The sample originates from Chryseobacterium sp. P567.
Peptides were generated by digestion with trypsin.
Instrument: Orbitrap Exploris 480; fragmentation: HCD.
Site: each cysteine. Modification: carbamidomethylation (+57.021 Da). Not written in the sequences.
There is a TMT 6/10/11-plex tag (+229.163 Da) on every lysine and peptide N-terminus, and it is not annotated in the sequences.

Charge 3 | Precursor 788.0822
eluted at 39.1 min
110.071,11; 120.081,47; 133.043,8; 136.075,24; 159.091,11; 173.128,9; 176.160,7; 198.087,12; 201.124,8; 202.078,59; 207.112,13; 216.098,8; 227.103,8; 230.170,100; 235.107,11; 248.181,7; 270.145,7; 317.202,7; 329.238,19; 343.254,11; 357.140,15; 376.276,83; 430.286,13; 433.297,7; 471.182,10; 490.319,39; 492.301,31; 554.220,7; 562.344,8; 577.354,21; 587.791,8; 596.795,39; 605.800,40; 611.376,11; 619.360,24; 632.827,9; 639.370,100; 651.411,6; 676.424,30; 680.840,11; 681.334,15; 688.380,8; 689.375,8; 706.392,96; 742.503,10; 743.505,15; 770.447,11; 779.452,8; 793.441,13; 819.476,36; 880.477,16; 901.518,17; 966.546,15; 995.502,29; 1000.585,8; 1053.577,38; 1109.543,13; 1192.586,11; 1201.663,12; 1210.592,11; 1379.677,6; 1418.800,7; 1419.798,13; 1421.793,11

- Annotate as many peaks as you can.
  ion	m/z
y1 +K	376.276
y2 +N	490.319
y3 +E	619.360
y4 +S	706.392
y5 +I	819.476
y6 +F	966.546
y7 +S	1053.577
b1 +V	329.238
b2 +Y	492.301
b3 +F	639.370
b5 +PG	793.441
b6 +S	880.477
b7 +N[+0.9840]	995.502
b8 +N	1109.543
b9 +T	1210.592
y4-H2O	688.380
b9-H2O	1192.586
b11-NH3	1379.677
a3	611.376
internal TV-CO	173.128
internal NT-H2O	198.087
internal TV	201.124
internal SF-CO	207.112
internal NT	216.098
internal SF	235.107
internal PGSN[+0.9840]	357.140
internal PGSN[+0.9840]N	471.182
F immonium	120.081
Y immonium	136.075
tag ion	230.170

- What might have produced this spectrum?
  VYFPGSN[+0.9840]NTVSFISENK (fairly confident)

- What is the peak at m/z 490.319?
  The signal at m/z 490.319 corresponds to y2, namely the last 2 residues (NK), charge 1+.

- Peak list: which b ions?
  b1, b2, b3, b5, b6, b7, b8 and b9.

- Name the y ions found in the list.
  y1, y2, y3, y4, y5, y6 and y7.

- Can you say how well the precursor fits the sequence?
  The error is -0.4 ppm relative to the theoretical m/z of 788.0826.